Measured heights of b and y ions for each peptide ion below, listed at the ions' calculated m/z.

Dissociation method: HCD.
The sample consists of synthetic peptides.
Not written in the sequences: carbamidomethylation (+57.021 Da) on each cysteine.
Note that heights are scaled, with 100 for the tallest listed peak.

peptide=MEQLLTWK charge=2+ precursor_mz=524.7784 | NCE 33
147.113 : 24 [y1+]; 261.090 : 68 [b2+]; 274.166 : 1 [y4++]; 333.192 : 55 [y2+];
389.149 : 39 [b3+]; 434.240 : 87 [y3+]; 502.233 : 9 [b4+]; 547.324 : 58 [y4+];
615.317 : 1 [b5+]; 660.408 : 65 [y5+]; 788.466 : 100 [y6+]; 917.509 : 77 [y7+]

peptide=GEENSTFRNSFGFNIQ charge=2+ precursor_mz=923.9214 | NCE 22
147.076 : 63 [y1+]; 187.071 : 10 [b2+]; 260.160 : 61 [y2+]; 316.114 : 6 [b3+];
374.203 : 25 [y3+]; 430.157 : 5 [b4+]; 517.189 : 7 [b5+]; 521.272 : 8 [y4+];
578.293 : 10 [y5+]; 618.237 : 2 [b6+]; 635.278 : 2 [b11++]; 663.789 : 5 [b12++];
709.347 : 2 [y12++]; 725.362 : 12 [y6+]; 737.323 : 14 [b13++]; 765.305 : 2 [b7+];
766.368 : 2 [y13++]; 794.345 : 68 [b14++]; 812.394 : 3 [y7+]; 850.887 : 100 [b15++];
895.411 : 1 [y15++]; 921.406 : 17 [b8+]; 926.437 : 3 [y8+]; 1035.449 : 15 [b9+];
1082.538 : 16 [y9+]; 1122.481 : 22 [b10+]; 1229.606 : 13 [y10+]; 1269.549 : 52 [b11+];
1326.571 : 20 [b12+]; 1330.654 : 10 [y11+]; 1417.686 : 9 [y12+]; 1473.639 : 45 [b13+];
1531.729 : 2 [y13+]; 1587.682 : 42 [b14+]; 1700.766 : 18 [b15+]

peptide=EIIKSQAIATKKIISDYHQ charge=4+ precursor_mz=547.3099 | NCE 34
147.076 : 100 [y1+]; 243.134 : 11 [b2+]; 284.135 : 24 [y2+]; 447.199 : 17 [y3+];
502.264 : 4 [y8++]; 528.308 : 7 [b10++]; 539.298 : 4 [y14+++]; 562.226 : 4 [y4+];
566.311 : 8 [y9++]; 568.309 : 5 [y15+++]; 611.007 : 4 [y16+++]; 616.835 : 8 [y10++];
649.258 : 19 [y5+]; 652.354 : 24 [y11++]; 708.896 : 8 [y12++]; 762.342 : 18 [y6+];
770.441 : 7 [b7+]; 808.444 : 9 [y14++]; 851.960 : 10 [y15++]; 875.426 : 7 [y7+]